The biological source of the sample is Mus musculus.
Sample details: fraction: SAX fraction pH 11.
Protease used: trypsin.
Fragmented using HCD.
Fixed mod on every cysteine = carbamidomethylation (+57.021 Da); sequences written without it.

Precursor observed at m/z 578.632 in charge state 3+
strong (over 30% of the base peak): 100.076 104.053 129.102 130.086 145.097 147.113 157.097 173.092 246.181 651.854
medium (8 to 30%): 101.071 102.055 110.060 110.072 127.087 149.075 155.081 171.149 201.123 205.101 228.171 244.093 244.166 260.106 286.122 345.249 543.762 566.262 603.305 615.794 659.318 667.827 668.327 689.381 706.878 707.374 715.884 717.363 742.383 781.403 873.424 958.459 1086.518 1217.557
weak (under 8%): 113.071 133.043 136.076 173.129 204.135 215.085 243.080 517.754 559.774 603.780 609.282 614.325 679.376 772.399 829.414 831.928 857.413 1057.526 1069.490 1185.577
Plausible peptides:
- ATMQTVRAADTNEVVK (confident, 99%)
Modifications: none
Elemental formula: C71H124N22O26S
Monoisotopic mass: 1732.8778 Da
Explained intensity: 60%
Bonds covered: 8 of 15
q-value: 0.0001
Protein match: Inositol polyphosphate-5-phosphatase A (Inpp5a, Q7TNC9)
Species: Mus musculus
Measured neutral mass: 1732.874 Da
Fragment ions:
101.07 immonium Q
102.06 immonium E
104.05 immonium M
129.10 y1-H2O
130.09 y1-NH3
145.10 a2
147.11 y1
155.08 b2-H2O
173.09 b2
173.13 y3 2+
201.12 int(TV)
228.17 y2-H2O
244.09 int(NE)
246.18 y2
260.11 int(MQ)
286.12 b3-H2O
345.25 y3
651.85 y12 2+
689.38 y6
706.88 y13-H2O 2+
707.37 y13-NH3 2+
715.88 y13 2+
772.40 y14-H2O 2+
781.40 y14 2+
831.93 y15 2+